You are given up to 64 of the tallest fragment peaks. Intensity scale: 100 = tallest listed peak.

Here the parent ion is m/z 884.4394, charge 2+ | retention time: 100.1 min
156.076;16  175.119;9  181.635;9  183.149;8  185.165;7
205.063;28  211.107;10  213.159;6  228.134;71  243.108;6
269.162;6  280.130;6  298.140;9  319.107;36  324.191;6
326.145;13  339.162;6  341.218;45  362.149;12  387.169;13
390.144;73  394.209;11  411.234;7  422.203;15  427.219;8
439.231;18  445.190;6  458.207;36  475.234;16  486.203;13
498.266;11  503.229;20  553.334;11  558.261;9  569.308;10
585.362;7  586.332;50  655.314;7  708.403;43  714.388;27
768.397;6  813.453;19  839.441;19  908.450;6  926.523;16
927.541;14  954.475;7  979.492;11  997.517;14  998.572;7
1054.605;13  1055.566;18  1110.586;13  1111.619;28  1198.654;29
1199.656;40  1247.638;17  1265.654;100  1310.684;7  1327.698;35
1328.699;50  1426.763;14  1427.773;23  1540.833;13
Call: M[Oxidation]GNALPLTDMPLGTAIH - 0.99
Mass error: -3.0 ppm; Explained intensity: 40%; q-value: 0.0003; Observed mass: 1766.864 Da
Fragment ions:
* 156.076 = y1 +H
* 269.162 = y2 +I
* 498.266 = y5 +GTA
* 708.403 = y7 +PL
* 839.441 = y8 +M
* 954.475 = y9 +D
* 1265.654 = y12 +PLT
* 205.063 = b2 +M[Oxidation]G
* 319.107 = b3 +N
* 390.144 = b4 +A
* 503.229 = b5 +L
* 1247.638 = y12-H2O
* 326.145 = b4-CH4SO
* 439.231 = b5-CH4SO
* 486.203 = b5-NH3
* 362.149 = a4
* 475.234 = a5
* 243.108 = internal-GNA
* 427.219 = internal-PLTD
* 553.334 = internal-PLGTAI
* 558.261 = internal-PLTDM
* 655.314 = internal-PLTDMP

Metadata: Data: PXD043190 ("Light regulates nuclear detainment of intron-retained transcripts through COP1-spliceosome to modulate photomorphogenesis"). This one is from Arabidopsis thaliana. The study asks how light and the E3 ligase COP1 control intron retention and nuclear detainment of intron-retained transcripts through the spliceosome during Arabidopsis seedling photomorphogenesis. For this proteomics part, tagged dominant cop1-6 suppressor proteins (DCS1–DCS6) were immunoprecipitated from overexpression lines, and co-purified proteins were identified to define the DCS interactomes and their links to the spliceosome. The sample: genotype: DCS2 overexpression (YFP tag); treatment: immunoprecipitation bait DCS2 (YFP tag). The sample was digested using trypsin. Precursors were fragmented using HCD; instrument: Orbitrap Fusion.